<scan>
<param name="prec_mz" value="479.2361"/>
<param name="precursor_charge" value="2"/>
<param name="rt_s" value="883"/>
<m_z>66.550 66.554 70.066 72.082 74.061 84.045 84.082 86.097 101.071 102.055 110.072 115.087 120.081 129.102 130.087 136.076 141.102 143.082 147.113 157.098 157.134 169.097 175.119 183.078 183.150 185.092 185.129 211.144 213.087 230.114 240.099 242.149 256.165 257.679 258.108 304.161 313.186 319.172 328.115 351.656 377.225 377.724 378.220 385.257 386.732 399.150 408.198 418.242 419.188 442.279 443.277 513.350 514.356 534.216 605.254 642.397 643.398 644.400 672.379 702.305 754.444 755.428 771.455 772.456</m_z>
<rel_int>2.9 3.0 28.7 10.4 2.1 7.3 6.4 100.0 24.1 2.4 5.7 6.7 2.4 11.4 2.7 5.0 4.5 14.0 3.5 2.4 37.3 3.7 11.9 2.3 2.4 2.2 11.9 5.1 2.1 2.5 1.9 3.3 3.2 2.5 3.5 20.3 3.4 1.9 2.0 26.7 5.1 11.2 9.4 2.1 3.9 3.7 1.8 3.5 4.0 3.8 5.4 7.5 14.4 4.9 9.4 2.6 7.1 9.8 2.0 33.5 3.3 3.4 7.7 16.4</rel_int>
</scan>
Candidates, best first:
1. AALPADDER - 0.99
Elemental formula: C39H64N12O16 | Calculated mass: 956.4563 Da | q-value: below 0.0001 | Taxon: Myxococcus xanthus | Precursor neutral mass: 956.458 Da
Fragment annotation:
175.119  y1
304.161  y2
419.188  y3
534.216  y4
605.254  y5
702.305  y6
351.656  y6^2+
408.198  y7^2+
143.082  b2
256.165  b3
115.087  a2
141.102  int(PA-CO)
157.134  int(AL-CO)
169.097  int(PA)
183.150  int(LP-CO)
185.129  int(AL)
211.144  int(LP)
399.150  int(PADD)
70.066  imm(P)
84.045  imm(E-H2O)
86.097  imm(L/I)
102.055  imm(E)

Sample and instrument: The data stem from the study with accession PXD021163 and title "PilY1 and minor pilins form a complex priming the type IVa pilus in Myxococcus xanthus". The biological material was derived from Myxococcus xanthus DK 1622. The sample: strain: DK1622 derivative. Digestion of the proteins employed trypsin. The mass spectrometer used for acquisition was Q Exactive.